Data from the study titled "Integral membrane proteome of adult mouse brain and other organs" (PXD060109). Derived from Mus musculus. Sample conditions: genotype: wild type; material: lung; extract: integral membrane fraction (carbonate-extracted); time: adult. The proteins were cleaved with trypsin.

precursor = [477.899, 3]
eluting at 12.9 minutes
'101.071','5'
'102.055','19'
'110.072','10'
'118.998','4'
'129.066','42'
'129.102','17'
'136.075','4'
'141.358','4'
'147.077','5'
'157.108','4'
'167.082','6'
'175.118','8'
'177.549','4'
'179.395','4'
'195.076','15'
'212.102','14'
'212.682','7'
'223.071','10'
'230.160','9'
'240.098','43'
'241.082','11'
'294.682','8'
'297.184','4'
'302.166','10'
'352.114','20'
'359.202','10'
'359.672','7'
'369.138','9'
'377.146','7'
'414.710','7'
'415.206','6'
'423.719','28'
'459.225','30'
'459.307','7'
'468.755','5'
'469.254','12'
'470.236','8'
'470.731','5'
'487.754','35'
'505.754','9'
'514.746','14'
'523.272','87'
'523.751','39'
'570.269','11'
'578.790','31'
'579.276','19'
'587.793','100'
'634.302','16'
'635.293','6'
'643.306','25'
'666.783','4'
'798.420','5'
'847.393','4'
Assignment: EQEAQEEERRK - 99%
PTMs: none; Molecular formula: C56H94N20O24; Share of listed intensity explained: 56%; Bonds covered: 7 of 10; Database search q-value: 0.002; Source protein: LIM domain only 7 (Lmo7, A0AAQ4VMW3); Position in protein: 1357-1367; Species: Mus musculus; Observed mass: 1430.675 Da; Residues whose order the peaks leave open: E1-Q2, R9-K11
Peak labels: imm(Q) = 101.071 | a1 = 102.055 | y1-H2O = 129.102 | y3++ = 230.160 | b2-H2O = 240.098 | b2-NH3 = 241.082 | y4++ = 294.682 | y5++ = 359.202 | b3-H2O = 369.138 | y6-NH3++ = 415.206 | y6++ = 423.719 | y3 = 459.307 | y7++ = 487.754 | y8++ = 523.272 | y9-H2O++ = 578.790 | y9-NH3++ = 579.276 | y9++ = 587.793 | y10-NH3++ = 643.306